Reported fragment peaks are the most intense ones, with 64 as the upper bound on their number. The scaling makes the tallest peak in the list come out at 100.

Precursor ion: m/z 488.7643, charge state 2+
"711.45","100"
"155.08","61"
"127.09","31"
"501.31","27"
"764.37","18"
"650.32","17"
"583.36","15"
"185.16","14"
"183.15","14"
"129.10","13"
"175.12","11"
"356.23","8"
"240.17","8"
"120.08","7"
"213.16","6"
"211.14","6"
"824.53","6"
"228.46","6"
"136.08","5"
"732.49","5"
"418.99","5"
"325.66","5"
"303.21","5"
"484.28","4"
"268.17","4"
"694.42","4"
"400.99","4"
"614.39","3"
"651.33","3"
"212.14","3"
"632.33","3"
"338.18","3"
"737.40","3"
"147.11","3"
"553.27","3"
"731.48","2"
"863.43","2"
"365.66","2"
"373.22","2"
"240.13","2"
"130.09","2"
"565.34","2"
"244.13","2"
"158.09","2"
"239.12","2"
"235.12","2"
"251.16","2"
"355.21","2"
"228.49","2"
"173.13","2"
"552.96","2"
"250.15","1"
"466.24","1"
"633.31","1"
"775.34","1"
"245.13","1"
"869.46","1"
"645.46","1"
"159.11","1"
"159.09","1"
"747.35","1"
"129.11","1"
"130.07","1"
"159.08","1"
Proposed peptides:
1. LVNPSQYR, secure, 99%
Chemical formula: C43H69N13O13
Calculated mass: 975.5138 Da
Precursor error: +0.3 ppm
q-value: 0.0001
Protein's organism: Homo sapiens
Annotation: y(1)+ (175.12), y(2)+ (338.18), y(3)+ (466.24), y(4)+ (553.27), y(5)+ (650.32), y(5)++ (325.66), y(6)+ (764.37), y(7)+ (863.43), b(2)+ (213.16), y(1)-NH3+ (158.09), y(5)-NH3+ (633.31), y(6)-NH3+ (747.35), a(2)+ (185.16), imm R (129.11), imm Y (136.08)

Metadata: Sample origin: Homo sapiens. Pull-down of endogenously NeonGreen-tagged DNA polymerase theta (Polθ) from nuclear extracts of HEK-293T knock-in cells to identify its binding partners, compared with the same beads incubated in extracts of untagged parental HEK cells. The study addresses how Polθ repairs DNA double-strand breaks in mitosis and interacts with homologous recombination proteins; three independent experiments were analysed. Protease for the digest: trypsin. Peptides were fragmented with HCD and the spectra were recorded on Orbitrap Exploris 480.